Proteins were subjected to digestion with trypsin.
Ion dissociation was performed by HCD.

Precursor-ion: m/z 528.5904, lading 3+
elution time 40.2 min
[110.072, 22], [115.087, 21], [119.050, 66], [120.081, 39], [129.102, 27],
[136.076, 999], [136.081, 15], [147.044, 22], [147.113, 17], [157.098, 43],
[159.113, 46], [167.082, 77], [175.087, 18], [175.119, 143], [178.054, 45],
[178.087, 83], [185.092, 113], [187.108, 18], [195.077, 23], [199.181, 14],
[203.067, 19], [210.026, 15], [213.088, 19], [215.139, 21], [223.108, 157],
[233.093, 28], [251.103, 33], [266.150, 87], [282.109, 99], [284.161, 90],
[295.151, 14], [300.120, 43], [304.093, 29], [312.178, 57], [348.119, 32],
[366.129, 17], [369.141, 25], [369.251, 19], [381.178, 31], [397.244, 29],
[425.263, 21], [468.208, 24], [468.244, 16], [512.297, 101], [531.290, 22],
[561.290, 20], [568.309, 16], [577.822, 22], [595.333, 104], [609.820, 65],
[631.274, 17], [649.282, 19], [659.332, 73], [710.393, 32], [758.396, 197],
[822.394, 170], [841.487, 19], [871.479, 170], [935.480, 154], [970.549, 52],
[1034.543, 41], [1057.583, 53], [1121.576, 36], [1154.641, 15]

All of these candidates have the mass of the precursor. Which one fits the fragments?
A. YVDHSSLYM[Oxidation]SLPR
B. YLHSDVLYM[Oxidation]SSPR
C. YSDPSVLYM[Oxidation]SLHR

(C)
For the b and y ions, the match counts are 1 for A, 1 for B and 15 for C.

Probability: 99%
Annotation: 175.119 -> y1; 312.178 -> y2; 425.263 -> y3; 512.297 -> y4; 659.332 -> y5; 822.394 -> y6; 935.480 -> y7; 468.244 -> y7++; 1034.543 -> y8; 1121.576 -> y9; 561.290 -> y9++; 609.820 -> y10++; 251.103 -> b2; 366.129 -> b3; 649.282 -> b6; 295.151 -> y2-NH3; 595.333 -> y5-CH4SO; 758.396 -> y6-CH4SO; 871.479 -> y7-CH4SO; 970.549 -> y8-CH4SO; 1057.583 -> y9-CH4SO; 1154.641 -> y10-CH4SO; 577.822 -> y10-CH4SO++; 233.093 -> b2-H2O; 348.119 -> b3-H2O; 631.274 -> b6-H2O; 223.108 -> a2; 157.098 -> internal-PS-CO; 159.113 -> internal-SV-CO; 167.082 -> internal-PS-H2O; 185.092 -> internal-PS; 187.108 -> internal-SV; 203.067 -> internal-SD; 213.088 -> internal-DP; 266.150 -> internal-PSV-H2O; 282.109 -> internal-SDP-H2O; 284.161 -> internal-PSV; 300.120 -> internal-SDP; 397.244 -> internal-PSVL; 110.072 -> imm H; 136.076 -> imm Y